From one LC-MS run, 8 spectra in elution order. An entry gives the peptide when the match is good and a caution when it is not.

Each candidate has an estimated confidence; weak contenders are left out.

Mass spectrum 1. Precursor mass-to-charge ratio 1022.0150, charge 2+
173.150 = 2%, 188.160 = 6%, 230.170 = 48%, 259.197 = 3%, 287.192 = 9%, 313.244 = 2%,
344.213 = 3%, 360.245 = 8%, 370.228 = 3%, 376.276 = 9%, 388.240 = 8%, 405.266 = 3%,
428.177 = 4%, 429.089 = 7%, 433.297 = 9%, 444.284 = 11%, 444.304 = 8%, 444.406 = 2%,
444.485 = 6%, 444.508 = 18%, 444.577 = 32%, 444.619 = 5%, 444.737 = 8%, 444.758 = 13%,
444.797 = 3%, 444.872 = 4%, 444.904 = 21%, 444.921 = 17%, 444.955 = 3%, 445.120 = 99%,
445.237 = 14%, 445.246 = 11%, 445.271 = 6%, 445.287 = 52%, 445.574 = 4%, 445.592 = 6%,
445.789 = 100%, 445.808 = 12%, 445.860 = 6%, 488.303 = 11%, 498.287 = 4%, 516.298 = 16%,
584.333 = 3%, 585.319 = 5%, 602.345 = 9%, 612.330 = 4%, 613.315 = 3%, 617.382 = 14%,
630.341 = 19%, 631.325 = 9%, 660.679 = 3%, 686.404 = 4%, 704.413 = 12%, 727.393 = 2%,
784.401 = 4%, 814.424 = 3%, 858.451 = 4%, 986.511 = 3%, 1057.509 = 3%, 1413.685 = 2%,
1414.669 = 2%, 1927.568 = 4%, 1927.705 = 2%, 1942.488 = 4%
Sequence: (tmt)-GTQNPSQDQGN(-nh3)SPSGK(tmt)
Confidence in the match: 0.75
Also possible: something unlisted (prob. 0.25)
Measured neutral mass: 2042.015 Da
Peak identities:
230.170  cleaved tag
259.197  a1
287.192  b1
360.245  a2
370.228  b2-18
376.276  y1
388.240  b2
428.177  internal-PSQD
433.297  y2
488.303  a3
498.287  b3-18
516.298  b3
602.345  a4
612.330  b4-18
613.315  b4-17
617.382  y4
630.341  b4
686.404  y5-18
704.413  y5
727.393  b5
784.401  y6-17
814.424  b6
858.451  y7
986.511  y8
1057.509  b8
1413.685  y12

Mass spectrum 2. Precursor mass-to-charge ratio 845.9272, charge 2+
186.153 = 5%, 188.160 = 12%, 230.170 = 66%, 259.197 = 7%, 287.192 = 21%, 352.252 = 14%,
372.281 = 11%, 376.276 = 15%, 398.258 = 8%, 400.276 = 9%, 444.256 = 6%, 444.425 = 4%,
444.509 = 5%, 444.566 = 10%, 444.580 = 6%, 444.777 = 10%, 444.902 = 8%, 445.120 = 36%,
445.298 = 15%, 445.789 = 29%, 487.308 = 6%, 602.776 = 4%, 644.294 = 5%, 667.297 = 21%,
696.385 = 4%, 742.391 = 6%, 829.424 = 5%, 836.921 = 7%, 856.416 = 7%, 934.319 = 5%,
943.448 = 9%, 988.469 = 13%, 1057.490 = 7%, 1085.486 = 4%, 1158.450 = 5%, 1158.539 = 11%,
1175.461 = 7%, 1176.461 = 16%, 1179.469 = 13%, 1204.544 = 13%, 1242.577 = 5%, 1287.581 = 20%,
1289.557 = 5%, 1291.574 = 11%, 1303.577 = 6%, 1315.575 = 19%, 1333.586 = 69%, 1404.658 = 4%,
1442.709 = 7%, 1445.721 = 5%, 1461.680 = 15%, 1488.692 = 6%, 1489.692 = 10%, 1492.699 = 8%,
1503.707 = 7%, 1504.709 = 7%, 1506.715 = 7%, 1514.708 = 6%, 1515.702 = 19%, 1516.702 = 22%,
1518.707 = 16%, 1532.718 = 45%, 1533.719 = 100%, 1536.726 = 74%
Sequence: (tmt)-GLSSQC(cam)SNTEK(tmt) and a sodium ion in place of a proton (+21.982 Da), position not fixed by the fragments
Confidence in the match: 0.40
Also possible: something unlisted (prob. 0.60)
Measured neutral mass: 1689.840 Da
Peak identities:
230.170  cleaved tag
259.197  a1
287.192  b1
372.281  a2
376.276  y1
400.276  b2
487.308  b3
602.776  y8(2+)
742.391  y4
829.424  y5
836.921  prec-18(2+)
1204.544  y8
1287.581  a10
1291.574  y9
1315.575  b10
1404.658  y10

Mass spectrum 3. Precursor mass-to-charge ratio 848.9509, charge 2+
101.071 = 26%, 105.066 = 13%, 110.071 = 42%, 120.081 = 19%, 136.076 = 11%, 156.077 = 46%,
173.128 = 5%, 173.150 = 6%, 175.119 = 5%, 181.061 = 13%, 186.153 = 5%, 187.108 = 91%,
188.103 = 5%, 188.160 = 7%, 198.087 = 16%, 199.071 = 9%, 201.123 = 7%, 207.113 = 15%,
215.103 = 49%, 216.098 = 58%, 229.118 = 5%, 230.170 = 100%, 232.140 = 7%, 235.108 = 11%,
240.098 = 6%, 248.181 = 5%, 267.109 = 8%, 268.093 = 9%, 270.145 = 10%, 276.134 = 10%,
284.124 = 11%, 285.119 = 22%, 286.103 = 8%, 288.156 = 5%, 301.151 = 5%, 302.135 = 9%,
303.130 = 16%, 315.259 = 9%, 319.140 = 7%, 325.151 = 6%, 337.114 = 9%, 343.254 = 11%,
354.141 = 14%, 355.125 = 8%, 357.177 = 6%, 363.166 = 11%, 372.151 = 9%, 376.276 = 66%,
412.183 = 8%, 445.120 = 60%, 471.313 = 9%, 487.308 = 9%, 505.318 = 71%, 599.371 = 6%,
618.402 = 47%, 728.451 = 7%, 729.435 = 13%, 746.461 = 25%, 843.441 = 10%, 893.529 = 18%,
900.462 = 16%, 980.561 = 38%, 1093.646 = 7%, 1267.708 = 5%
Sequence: DVSQSSISFQIEK(tmt)
Confidence in the match: 0.99
Also possible: none close
Precursor error: -0.6 ppm
Protein: Semenogelin-2 (SEMG2, Q02383)
Position in protein: 488-500
Measured neutral mass: 1695.887 Da
Peak identities:
101.071  immonium Q
120.081  immonium F
173.128  internal-SI-28
187.108  a2
188.103  internal-SQ-28
198.087  internal-SQ-18
201.123  internal-SI
207.113  internal-SF-28
215.103  b2
216.098  internal-SQ
230.170  cleaved tag
235.108  internal-SF
270.145  internal-SSI-18
276.134  internal-FQ
284.124  b3-18
285.119  internal-SQS-18
288.156  internal-SSI
302.135  b3
303.130  internal-SQS
363.166  internal-SFQ
376.276  y1
412.183  b4-18
487.308  y2-18
505.318  y2
618.402  y3
728.451  y4-18
729.435  y4-17
746.461  y4
893.529  y5
980.561  y6
1093.646  y7
1267.708  y9

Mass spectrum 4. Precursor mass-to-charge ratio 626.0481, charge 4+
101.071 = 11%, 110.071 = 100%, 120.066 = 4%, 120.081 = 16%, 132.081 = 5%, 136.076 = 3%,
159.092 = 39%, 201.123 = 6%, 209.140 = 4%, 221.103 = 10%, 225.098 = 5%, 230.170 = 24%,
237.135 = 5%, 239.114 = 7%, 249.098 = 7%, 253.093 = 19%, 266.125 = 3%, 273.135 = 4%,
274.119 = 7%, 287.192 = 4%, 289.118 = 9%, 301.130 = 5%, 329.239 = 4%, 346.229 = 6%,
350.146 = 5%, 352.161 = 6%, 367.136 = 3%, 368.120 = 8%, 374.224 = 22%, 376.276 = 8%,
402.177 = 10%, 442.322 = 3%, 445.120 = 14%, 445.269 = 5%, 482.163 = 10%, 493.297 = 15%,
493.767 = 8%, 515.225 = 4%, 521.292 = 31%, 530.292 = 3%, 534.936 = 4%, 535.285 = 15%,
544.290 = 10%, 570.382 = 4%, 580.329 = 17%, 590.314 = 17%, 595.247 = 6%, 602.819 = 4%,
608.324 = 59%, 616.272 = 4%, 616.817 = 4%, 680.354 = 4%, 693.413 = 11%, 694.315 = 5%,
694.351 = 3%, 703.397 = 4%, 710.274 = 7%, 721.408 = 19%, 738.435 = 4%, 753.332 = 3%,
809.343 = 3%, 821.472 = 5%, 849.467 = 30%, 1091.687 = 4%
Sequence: (tmt)-GSFSIQHTYHVDINDHDWT
Confidence in the match: 0.99
Also possible: none close
Precursor error: +0.9 ppm
Protein: Semenogelin-2 (SEMG2, Q02383)
Position in protein: 61-79
Measured neutral mass: 2500.163 Da
Termini: one end was not made by the enzyme
Peak identities:
101.071  immonium Q
110.071  immonium H
120.066  y1
120.081  immonium F
136.076  immonium Y
159.092  immonium W
201.123  internal-SI
209.140  internal-HV-28
221.103  internal-HT-18
225.098  internal-DH-28
230.170  cleaved tag
237.135  internal-HV
239.114  internal-HT
253.093  internal-DH
266.125  internal-QH
273.135  internal-YH-28
287.192  b1
301.130  internal-YH
346.229  a2
352.161  internal-HVD
367.136  internal-NDH
368.120  internal-DHD
374.224  b2
402.177  internal-HTY
482.163  internal-NDHD
493.297  a3
493.767  b7(2+)
515.225  internal-YHVD
521.292  b3
535.285  b8-18(2+)
544.290  b8(2+)
580.329  a4
590.314  b4-18
608.324  b4
616.817  b9-18(2+)
693.413  a5
694.351  b10(2+)
703.397  b5-18
721.408  b5
821.472  a6
849.467  b6

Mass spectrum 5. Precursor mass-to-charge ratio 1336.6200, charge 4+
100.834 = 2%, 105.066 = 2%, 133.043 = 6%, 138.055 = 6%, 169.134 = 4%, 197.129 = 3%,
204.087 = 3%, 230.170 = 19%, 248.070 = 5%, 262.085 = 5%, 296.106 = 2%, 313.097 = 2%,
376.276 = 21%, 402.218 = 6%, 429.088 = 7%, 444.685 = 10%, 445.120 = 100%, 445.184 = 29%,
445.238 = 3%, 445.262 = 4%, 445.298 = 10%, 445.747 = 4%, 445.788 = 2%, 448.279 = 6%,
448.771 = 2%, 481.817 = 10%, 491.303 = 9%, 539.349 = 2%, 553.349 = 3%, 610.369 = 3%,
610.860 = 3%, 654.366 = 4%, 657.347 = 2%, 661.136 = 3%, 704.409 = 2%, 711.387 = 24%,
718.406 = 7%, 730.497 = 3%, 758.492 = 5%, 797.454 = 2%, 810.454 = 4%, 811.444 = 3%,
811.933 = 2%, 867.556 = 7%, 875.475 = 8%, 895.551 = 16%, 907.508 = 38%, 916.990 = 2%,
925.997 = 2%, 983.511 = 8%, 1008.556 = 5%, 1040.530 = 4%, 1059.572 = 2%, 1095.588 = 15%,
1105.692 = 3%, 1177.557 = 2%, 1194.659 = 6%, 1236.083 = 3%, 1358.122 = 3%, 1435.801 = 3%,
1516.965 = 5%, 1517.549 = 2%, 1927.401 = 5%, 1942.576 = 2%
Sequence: (tmt)-GNK(tmt)HPINSEWQTDNC(cam)ETC(cam)TC(cam)YETEISC(cam)C(cam)TLVSTPVGYDK(tmt) picked at isotope +2
Confidence in the match: 0.98
Also possible: none close
Protein: Beta-microseminoprotein (MSMB, P08118)
Position in protein: 43-81
Measured neutral mass: 5342.451 Da (M+2 peak)
Peak identities:
133.043  immonium C(cam)
169.134  internal-PV-28
197.129  internal-PV
230.170  cleaved tag
248.070  internal-SC(cam)
262.085  internal-TC(cam)
376.276  y1
445.747  y6-17(2+)
448.279  b4(2+)
491.303  y2
553.349  b6(2+)
610.369  b7(2+)
654.366  y3
711.387  y4
718.406  b9(2+)
730.497  a3
758.492  b3
810.454  y5
811.444  b10(2+)
867.556  a4
875.475  b11(2+)
895.551  b4
907.508  y6
916.990  b12-18(2+)
925.997  b12(2+)
983.511  b13(2+)
1008.556  y7
1040.530  b14(2+)
1095.588  y8
1105.692  b6
1194.659  y9
1435.801  b9

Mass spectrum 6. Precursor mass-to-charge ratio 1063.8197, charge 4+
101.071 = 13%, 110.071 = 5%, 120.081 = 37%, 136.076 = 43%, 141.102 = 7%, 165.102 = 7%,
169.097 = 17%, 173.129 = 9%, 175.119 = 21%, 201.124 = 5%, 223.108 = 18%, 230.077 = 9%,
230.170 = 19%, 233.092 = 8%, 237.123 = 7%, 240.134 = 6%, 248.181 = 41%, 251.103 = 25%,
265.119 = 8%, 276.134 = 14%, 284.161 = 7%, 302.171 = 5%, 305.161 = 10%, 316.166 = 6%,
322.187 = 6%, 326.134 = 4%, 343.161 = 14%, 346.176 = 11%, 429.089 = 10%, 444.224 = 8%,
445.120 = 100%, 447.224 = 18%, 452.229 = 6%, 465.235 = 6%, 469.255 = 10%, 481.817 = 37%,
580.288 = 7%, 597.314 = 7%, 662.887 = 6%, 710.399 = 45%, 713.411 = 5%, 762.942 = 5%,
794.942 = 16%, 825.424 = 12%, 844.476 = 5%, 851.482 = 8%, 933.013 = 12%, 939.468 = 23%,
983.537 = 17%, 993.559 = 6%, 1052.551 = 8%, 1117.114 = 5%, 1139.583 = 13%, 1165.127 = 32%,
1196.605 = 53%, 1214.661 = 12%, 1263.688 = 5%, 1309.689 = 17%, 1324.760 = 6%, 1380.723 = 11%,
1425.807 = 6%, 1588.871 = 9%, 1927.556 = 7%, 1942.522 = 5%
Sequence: (tmt)-YSLTYIYTGLSK(tmt)HVEDVPAFQALGSLNDLQFFR picked at isotope +1
Confidence in the match: 0.90
Also possible: none close
Protein: Zinc-alpha-2-glycoprotein (AZGP1, P25311)
Position in protein: 28-60
Measured neutral mass: 4251.250 Da (M+1 peak)
Peak identities:
101.071  immonium Q
110.071  immonium H
120.081  immonium F
136.076  immonium Y
141.102  internal-PA-28
169.097  internal-PA
173.129  internal-SL-28
175.119  y1
201.124  internal-SL
230.077  internal-ND
230.170  cleaved tag
237.123  internal-TY-28
265.119  internal-TY
276.134  internal-FQ
284.161  internal-SLT-18
302.171  internal-SLT
305.161  y2-17
316.166  internal-PAF
322.187  y2
343.161  internal-LND
444.224  internal-PAFQ
452.229  y3-17
465.235  internal-SLTY
469.255  y3
580.288  y4-17
597.314  y4
710.399  y5
825.424  y6
939.468  y7
993.559  b13(2+)
1052.551  y8
1139.583  y9
1165.127  b16(2+)
1196.605  y10
1214.661  b17(2+)
1309.689  y11
1380.723  y12

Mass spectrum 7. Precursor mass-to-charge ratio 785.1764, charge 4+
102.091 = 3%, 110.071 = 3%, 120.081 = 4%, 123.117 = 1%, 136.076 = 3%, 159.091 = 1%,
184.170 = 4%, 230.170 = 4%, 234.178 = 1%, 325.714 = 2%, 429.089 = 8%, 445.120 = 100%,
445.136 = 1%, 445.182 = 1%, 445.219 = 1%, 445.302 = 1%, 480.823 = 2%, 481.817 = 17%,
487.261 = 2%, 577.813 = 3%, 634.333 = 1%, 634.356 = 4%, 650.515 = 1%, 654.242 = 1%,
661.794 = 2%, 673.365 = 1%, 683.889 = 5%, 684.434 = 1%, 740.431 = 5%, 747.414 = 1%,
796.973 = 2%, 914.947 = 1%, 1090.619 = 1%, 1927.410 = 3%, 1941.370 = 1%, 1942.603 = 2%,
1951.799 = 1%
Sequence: (tmt)-HADK(tmt)EDLVILFADSYDVLFASGPR picked at isotope +1
Confidence in the match: 0.90
Also possible: none close
Protein: Procollagen-lysine,2-oxoglutarate 5-dioxygenase 1 (PLOD1, Q02809)
Position in protein: 88-111
Measured neutral mass: 3136.676 Da (M+1 peak)
Peak identities:
110.071  immonium H
120.081  immonium F
136.076  immonium Y
230.170  cleaved tag
487.261  y5
577.813  b6(2+)
634.333  y6
634.356  b7(2+)
683.889  b8(2+)
740.431  b9(2+)
747.414  y7
796.973  b10(2+)

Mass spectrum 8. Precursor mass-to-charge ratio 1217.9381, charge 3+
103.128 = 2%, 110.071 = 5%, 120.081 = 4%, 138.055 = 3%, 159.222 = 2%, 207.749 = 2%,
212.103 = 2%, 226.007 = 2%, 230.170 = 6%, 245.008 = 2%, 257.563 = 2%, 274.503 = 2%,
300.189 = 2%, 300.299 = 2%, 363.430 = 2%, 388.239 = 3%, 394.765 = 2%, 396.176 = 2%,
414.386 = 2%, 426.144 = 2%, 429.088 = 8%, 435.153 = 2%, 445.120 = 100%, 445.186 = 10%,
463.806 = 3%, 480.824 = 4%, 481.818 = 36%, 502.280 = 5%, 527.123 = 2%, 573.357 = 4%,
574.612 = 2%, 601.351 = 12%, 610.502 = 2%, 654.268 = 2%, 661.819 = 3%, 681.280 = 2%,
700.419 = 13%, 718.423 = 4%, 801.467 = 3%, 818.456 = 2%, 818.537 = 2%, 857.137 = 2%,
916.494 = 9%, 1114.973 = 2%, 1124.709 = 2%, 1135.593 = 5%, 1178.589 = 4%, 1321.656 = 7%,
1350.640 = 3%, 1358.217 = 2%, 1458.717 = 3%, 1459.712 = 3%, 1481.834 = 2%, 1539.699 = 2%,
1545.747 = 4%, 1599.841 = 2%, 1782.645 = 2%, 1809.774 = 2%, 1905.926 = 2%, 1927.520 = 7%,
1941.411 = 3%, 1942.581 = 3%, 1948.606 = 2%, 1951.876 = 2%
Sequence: (tmt)-GTGGVVTDFDGDGMLDLILSHGESMAQPLSVFR picked at isotope +1
Confidence in the match: 0.90
Also possible: none close
Protein: Cartilage acidic protein 1 (CRTAC1, Q9NQ79)
Position in protein: 404-436
Measured neutral mass: 3650.792 Da (M+1 peak)
Peak identities:
110.071  immonium H
120.081  immonium F
230.170  cleaved tag
300.189  internal-VVT
388.239  b2
435.153  internal-DFDG
502.280  b4
573.357  a5
601.351  b5
700.419  b6
718.423  y6
801.467  b7
916.494  b8
1135.593  y10
1178.589  b10
1321.656  y12
1350.640  b12
1458.717  y13
1459.712  y13 13C
1545.747  y14

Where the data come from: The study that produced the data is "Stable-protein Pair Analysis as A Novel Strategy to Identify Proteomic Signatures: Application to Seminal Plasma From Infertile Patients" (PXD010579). Sample from Homo sapiens. Recorded for this sample: material: seminal plasma. Peptides were generated by digestion with trypsin. How were the spectra acquired? On LTQ Orbitrap Velos, using HCD.